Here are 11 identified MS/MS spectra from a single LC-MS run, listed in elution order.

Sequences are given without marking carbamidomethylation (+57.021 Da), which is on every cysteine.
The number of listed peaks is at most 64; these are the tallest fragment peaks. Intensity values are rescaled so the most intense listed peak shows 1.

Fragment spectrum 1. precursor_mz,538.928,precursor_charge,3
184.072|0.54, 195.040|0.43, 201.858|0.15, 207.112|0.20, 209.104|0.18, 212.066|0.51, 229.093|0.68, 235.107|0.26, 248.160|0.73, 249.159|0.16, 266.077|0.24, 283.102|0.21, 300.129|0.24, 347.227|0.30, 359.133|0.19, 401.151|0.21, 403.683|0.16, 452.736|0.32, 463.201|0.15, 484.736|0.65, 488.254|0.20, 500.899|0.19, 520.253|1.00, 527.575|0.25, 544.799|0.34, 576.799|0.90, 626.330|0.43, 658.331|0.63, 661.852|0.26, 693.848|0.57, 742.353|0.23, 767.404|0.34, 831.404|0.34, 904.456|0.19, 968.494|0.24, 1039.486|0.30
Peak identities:
248.16,y2+
347.23,y3+
831.40,y7+
484.74,y8++
1039.49,y9+
520.25,y9++
576.80,y10++
658.33,y11++
693.85,y12++
229.09,b2+
300.13,b3+
463.20,b4+
742.35,y6-H2O+
767.40,y7-CH4SO+
452.74,y8-CH4SO++
488.25,y9-CH4SO++
544.80,y10-CH4SO++
626.33,y11-CH4SO++
212.07,b2-NH3+
283.10,b3-NH3+
207.11,internal-AY-CO
209.10,internal-AH
235.11,internal-AY
Peptide: NNAYLAHAM[+15.9949]HEVTK
Assignment confidence: 99%
Formula: C69H107N21O22S | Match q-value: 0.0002

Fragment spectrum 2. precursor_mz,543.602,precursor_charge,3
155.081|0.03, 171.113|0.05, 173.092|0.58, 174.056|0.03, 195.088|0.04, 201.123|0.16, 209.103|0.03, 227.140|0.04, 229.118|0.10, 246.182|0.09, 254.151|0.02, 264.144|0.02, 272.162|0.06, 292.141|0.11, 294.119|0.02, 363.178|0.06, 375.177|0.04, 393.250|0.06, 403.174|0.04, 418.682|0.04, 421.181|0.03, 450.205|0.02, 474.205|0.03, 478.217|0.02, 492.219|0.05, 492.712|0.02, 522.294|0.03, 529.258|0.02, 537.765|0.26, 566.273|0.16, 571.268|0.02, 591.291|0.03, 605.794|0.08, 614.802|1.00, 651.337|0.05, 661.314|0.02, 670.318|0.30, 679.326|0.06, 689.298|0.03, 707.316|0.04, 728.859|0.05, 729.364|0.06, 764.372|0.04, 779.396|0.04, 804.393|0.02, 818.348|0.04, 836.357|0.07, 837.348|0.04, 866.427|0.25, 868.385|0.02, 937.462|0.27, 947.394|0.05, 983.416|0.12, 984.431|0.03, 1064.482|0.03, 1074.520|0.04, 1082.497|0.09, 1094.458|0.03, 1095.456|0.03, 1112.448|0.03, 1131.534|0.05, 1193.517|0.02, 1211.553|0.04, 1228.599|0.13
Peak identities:
246.18,y2+
393.25,y3+
522.29,y4+
651.34,y5+
779.40,y6+
866.43,y7+
937.46,y8+
1074.52,y9+
537.77,y9++
1131.53,y10+
566.27,y10++
1228.60,y11+
614.80,y11++
679.33,y12++
728.86,y13++
764.37,y14++
173.09,b2+
272.16,b3+
529.26,y9-NH3++
605.79,y11-H2O++
670.32,y12-H2O++
155.08,b2-H2O+
254.15,b3-H2O+
171.11,internal-AV
195.09,internal-GH
201.12,internal-VE-CO
209.10,internal-HA
229.12,internal-VE
292.14,internal-PGH
363.18,internal-PGHA
421.18,internal-EPGH
729.36,y13++ isotope
Peptide: TAVEPGHASQEEFVK
Assignment confidence: 99%
Formula: C71H109N19O25 | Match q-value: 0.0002

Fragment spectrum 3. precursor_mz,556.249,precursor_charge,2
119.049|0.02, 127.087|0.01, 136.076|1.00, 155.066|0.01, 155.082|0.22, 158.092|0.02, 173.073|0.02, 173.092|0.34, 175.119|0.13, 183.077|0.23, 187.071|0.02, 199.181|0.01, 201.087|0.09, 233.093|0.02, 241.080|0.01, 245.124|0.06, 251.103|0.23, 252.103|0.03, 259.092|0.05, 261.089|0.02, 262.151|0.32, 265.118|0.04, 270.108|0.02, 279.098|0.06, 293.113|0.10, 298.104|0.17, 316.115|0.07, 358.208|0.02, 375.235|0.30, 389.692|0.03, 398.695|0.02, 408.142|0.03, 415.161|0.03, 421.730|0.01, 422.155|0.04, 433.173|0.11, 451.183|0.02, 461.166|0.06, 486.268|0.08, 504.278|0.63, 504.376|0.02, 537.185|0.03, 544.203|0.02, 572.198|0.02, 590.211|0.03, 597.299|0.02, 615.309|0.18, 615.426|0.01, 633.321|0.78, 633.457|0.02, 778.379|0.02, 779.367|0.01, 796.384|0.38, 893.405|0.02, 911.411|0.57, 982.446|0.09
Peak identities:
175.12,y1+
262.15,y2+
375.24,y3+
504.28,y4+
633.32,y5+
796.38,y6+
398.70,y6++
911.41,y7+
982.45,y8+
201.09,b2+
316.12,b3+
158.09,y1-NH3+
245.12,y2-NH3+
358.21,y3-NH3+
486.27,y4-H2O+
615.31,y5-H2O+
778.38,y6-H2O+
389.69,y6-H2O++
893.41,y7-H2O+
183.08,b2-H2O+
298.10,b3-H2O+
461.17,b4-H2O+
590.21,b5-H2O+
173.09,a2+
187.07,internal-AD
241.08,internal-EE-H2O
251.10,internal-DY-CO
259.09,internal-EE
265.12,internal-YE-CO
279.10,internal-DY
293.11,internal-YE
408.14,internal-DYE
422.16,internal-YEE
537.19,internal-DYEE
136.08,imm(Y)
Peptide: EADYEEISR
Assignment confidence: 99%
Formula: C46H70N12O20 | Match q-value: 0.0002

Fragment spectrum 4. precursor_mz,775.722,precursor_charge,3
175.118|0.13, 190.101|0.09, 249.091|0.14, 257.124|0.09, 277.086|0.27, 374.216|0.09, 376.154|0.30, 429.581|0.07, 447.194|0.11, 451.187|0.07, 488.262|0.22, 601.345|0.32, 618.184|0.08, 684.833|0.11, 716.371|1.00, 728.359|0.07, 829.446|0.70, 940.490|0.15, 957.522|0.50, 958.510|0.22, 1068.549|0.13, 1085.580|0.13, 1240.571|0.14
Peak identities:
175.12,y1+
374.22,y3+
488.26,y4+
601.35,y5+
716.37,y6+
829.45,y7+
957.52,y8+
1085.58,y9+
277.09,b2+
376.15,b3+
447.19,b4+
1240.57,b12+
684.83,b13++
940.49,y8-NH3+
1068.55,y9-NH3+
249.09,a2+
257.12,internal-QQ
Peptide: M[+15.9949]EVAYKVTGSSAQQIDINQAR
Assignment confidence: 99%
Formula: C97H161N29O35S | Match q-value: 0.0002

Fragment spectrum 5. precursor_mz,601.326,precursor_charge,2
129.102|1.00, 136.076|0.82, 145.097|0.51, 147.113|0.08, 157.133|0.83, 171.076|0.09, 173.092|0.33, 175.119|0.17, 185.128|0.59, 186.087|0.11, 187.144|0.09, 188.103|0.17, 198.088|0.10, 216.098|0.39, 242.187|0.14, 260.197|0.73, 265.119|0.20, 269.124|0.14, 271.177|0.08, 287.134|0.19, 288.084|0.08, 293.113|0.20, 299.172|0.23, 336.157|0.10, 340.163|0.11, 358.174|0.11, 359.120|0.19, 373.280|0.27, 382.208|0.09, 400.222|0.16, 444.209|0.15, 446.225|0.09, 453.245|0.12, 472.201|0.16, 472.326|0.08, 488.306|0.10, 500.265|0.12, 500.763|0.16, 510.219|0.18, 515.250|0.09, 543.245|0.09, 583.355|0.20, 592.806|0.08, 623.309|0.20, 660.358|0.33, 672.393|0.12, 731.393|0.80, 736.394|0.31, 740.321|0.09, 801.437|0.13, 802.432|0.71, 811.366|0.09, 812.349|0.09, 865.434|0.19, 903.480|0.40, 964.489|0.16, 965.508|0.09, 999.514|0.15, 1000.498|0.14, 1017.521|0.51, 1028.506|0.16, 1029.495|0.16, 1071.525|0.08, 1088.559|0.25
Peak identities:
260.20,y2+
373.28,y3+
488.31,y4+
660.36,y6+
731.39,y7+
802.43,y8+
903.48,y9+
1017.52,y10+
1088.56,y11+
185.13,b2+
299.17,b3+
400.22,b4+
242.19,y2-H2O+
999.51,y10-H2O+
1000.50,y10-NH3+
1071.53,y11-NH3+
382.21,b4-H2O+
453.25,b5-H2O+
811.37,b9-H2O+
812.35,b9-NH3+
157.13,a2+
271.18,a3+
592.81,precursor-NH3++
186.09,internal-AN
188.10,internal-NT-CO
198.09,internal-NT-H2O
216.10,internal-NT
269.12,internal-ANT-H2O
287.13,internal-ANT
288.08,internal-GDD
358.17,internal-ANTA
359.12,internal-AGDD
Peptide: LANTAAGDDIKI
Assignment confidence: 99%
Formula: C51H88N14O19 | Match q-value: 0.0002
Further peaks fit a co-eluting peptide: TAYELIDM[+15.9949]TK (2+, m/z 600.80): y1+ 147.11, b2+ 173.09, b3+ 336.16, y5+ 623.31, y6+ 736.39, y7+ 865.43

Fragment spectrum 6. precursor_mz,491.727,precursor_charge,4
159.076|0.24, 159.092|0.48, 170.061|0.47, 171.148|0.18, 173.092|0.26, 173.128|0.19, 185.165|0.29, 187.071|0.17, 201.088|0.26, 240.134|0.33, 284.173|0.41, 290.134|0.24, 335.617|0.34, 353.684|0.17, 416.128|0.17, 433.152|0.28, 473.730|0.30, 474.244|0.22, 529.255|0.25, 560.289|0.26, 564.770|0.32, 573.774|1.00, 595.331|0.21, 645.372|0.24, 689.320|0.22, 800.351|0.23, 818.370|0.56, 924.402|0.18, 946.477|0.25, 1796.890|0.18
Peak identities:
284.17,y2+
560.29,y4+
689.32,y5+
818.37,y6+
946.48,y7+
473.73,y7++
433.15,b3+
573.77,b10++
529.26,y8-H2O++
800.35,b7-H2O+
564.77,b10-H2O++
290.13,a2+
159.08,internal-DA-CO
173.09,internal-AE-CO
187.07,internal-DA
201.09,internal-AE
159.09,imm(W)
Peptide: WMDANSLAEKEEFEHK
Assignment confidence: 90%
Formula: C86H126N22O29S | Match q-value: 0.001

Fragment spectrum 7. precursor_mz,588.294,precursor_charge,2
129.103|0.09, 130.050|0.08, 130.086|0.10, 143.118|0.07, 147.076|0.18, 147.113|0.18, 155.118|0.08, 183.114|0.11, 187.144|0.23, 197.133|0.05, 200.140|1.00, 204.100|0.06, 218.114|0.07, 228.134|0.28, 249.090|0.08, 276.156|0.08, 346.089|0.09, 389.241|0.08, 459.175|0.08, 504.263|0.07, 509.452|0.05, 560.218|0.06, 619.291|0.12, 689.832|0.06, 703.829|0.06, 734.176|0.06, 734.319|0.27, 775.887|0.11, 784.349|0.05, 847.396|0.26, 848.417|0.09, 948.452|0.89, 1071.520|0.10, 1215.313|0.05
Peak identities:
147.11,y1+
276.16,y2+
389.24,y3+
504.26,y4+
619.29,y5+
734.32,y6+
847.40,y7+
948.45,y8+
228.13,b2+
129.10,y1-H2O+
130.09,y1-NH3+
200.14,a2+
346.09,internal-DDD
459.18,internal-LDDD
Peptide: NLTLDDDLEK
Assignment confidence: 99%
Formula: C49H82N12O21 | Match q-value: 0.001

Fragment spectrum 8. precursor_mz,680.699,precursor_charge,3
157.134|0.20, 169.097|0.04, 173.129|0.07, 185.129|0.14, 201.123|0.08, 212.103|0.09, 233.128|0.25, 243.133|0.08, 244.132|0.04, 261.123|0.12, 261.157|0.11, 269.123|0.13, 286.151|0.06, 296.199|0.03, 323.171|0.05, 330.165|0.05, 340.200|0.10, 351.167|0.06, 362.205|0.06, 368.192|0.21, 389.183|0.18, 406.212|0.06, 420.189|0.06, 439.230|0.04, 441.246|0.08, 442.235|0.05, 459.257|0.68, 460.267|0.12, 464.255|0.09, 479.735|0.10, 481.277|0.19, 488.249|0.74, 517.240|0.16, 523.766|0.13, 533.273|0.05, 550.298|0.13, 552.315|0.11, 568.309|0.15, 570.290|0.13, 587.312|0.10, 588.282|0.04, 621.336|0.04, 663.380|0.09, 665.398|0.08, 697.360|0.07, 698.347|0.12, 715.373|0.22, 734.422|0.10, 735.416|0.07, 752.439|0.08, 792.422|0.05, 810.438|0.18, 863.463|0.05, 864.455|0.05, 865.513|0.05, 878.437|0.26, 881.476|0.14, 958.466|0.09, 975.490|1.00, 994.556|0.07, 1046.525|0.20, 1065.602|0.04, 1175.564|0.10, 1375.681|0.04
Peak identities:
261.16,y2+
362.21,y3+
459.26,y4+
587.31,y5+
715.37,y6+
878.44,y7+
975.49,y8+
488.25,y8++
1046.53,y9+
523.77,y9++
1175.56,y10+
588.28,y10++
1375.68,y12+
185.13,b2+
552.32,b6+
665.40,b7+
752.44,b8+
865.51,b9+
994.56,b10+
1065.60,b11+
244.13,y2-NH3+
441.25,y4-H2O+
442.24,y4-NH3+
570.29,y5-NH3+
697.36,y6-H2O+
698.35,y6-NH3+
958.47,y8-NH3+
479.74,y8-NH3++
734.42,b8-H2O+
157.13,a2+
169.10,internal-AP
173.13,internal-LS-CO
201.12,internal-LS
212.10,internal-PN
233.13,internal-PY-CO
243.13,internal-LE
261.12,internal-PY
269.12,internal-PNG
330.17,internal-SLE
368.19,internal-PNGV
389.18,internal-PYQ
420.19,internal-YQQ
481.28,internal-PNGVL
517.24,internal-PYQQ
568.31,internal-PNGVLS
Peptide: LAPNGVLSLEAPYQQPTNK
Assignment confidence: 99%
Formula: C91H146N24O29 | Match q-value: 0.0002

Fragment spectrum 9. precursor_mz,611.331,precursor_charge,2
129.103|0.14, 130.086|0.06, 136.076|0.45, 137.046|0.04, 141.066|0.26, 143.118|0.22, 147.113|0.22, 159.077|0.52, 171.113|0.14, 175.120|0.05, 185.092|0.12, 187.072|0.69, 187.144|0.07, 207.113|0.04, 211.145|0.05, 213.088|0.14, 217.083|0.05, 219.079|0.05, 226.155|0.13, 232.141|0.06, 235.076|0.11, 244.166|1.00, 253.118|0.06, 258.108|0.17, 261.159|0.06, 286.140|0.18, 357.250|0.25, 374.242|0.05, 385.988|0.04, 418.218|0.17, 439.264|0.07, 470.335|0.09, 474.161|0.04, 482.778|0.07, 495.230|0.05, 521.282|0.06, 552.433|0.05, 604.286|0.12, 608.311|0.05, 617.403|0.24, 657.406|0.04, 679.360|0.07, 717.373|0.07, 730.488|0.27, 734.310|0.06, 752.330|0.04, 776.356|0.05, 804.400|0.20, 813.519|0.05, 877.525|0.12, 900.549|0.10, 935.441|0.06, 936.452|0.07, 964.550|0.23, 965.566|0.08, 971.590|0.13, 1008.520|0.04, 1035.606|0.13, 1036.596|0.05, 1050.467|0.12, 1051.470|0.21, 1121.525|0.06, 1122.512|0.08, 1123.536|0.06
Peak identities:
147.11,y1+
244.17,y2+
357.25,y3+
470.34,y4+
617.40,y5+
730.49,y6+
877.53,y7+
439.26,y7++
964.55,y8+
482.78,y8++
187.07,b2+
258.11,b3+
752.33,b7+
129.10,y1-H2O+
130.09,y1-NH3+
226.16,y2-H2O+
813.52,y7-CH4SO+
971.59,y9-CH4SO+
474.16,b5-H2O+
734.31,b7-H2O+
159.08,a2+
211.15,internal-LP
235.08,internal-SM[+15.9949]
261.16,internal-IF
374.24,internal-IFL
495.23,internal-SM[+15.9949]IF
521.28,internal-M[+15.9949]IFL
Peptide: GEASM[+15.9949]IFLLPK
Assignment confidence: 99%
Formula: C56H92N12O16S | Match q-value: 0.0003

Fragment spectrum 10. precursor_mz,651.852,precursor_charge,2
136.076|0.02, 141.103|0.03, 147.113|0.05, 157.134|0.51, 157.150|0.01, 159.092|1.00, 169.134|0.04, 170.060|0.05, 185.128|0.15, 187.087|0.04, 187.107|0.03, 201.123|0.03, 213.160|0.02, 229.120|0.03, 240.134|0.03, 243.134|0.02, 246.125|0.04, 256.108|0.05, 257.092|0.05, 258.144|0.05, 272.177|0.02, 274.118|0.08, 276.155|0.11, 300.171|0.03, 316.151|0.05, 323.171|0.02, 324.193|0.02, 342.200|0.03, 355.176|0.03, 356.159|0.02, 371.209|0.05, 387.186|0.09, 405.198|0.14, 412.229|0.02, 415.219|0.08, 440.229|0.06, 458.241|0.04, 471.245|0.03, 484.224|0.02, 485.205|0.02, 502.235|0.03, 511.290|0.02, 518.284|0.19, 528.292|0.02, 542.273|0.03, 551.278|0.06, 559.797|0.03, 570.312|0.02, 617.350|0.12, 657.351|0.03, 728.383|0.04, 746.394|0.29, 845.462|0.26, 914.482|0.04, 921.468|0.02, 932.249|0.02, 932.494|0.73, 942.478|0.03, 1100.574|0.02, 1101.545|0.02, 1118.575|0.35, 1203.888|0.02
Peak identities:
147.11,y1+
276.16,y2+
405.20,y3+
518.28,y4+
617.35,y5+
746.39,y6+
845.46,y7+
932.49,y8+
1118.58,y9+
559.80,y9++
185.13,b2+
371.21,b3+
458.24,b4+
258.14,y2-H2O+
387.19,y3-H2O+
300.17,y5-H2O++
728.38,y6-H2O+
914.48,y8-H2O+
1100.57,y9-H2O+
1101.55,y9-NH3+
551.28,y9-NH3++
440.23,b4-H2O+
157.13,a2+
187.11,internal-SV
201.12,internal-VE-CO
213.16,internal-VI
229.12,internal-VE
243.13,internal-IE
246.13,internal-WS-CO
256.11,internal-WS-H2O
274.12,internal-WS
316.15,internal-SVE
324.19,internal-EVI-H2O
342.20,internal-EVI
415.22,internal-SVEV
471.25,internal-EVIE
159.09,imm(W)
Peptide: ALWSVEVIEEK
Assignment confidence: 99%
Formula: C60H95N13O19 | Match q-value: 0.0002

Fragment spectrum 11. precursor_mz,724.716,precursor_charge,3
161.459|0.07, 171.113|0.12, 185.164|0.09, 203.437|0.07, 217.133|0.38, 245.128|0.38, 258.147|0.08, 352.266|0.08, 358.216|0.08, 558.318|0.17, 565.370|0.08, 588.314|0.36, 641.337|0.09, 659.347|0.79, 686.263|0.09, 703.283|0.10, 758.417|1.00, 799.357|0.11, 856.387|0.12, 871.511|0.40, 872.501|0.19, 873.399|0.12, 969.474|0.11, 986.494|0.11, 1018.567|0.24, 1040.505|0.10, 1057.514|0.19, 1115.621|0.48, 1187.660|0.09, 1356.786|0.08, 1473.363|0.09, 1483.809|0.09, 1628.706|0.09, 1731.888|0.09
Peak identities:
588.31,y6+
659.35,y7+
758.42,y8+
871.51,y9+
1018.57,y10+
1115.62,y11+
558.32,y11++
1356.79,y14+
171.11,b2+
258.15,b3+
703.28,b7+
873.40,b9+
986.49,b10+
1057.51,b11+
641.34,y7-H2O+
686.26,b7-NH3+
799.36,b8-NH3+
1040.51,b11-NH3+
217.13,internal-PF-CO
245.13,internal-PF
358.22,internal-PFI
Peptide: GLSDDNTLGIAPFIVAARGDAV
Assignment confidence: 99%
Formula: C95H154N26O32 | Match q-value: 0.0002

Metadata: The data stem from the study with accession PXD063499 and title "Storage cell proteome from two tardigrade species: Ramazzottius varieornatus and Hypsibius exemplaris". Species listed for the study: Ramazzottius varieornatus and Hypsibius exemplaris. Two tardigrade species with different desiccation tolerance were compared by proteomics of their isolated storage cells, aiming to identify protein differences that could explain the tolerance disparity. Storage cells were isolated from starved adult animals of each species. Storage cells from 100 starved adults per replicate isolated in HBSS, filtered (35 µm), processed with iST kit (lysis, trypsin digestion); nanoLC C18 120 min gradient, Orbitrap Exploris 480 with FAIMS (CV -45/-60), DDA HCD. Recorded for this sample: material: storage cells; treatment: starved 48 h. Protease for the digest: trypsin. Mass spectrometer Orbitrap Exploris 480, fragmentation HCD.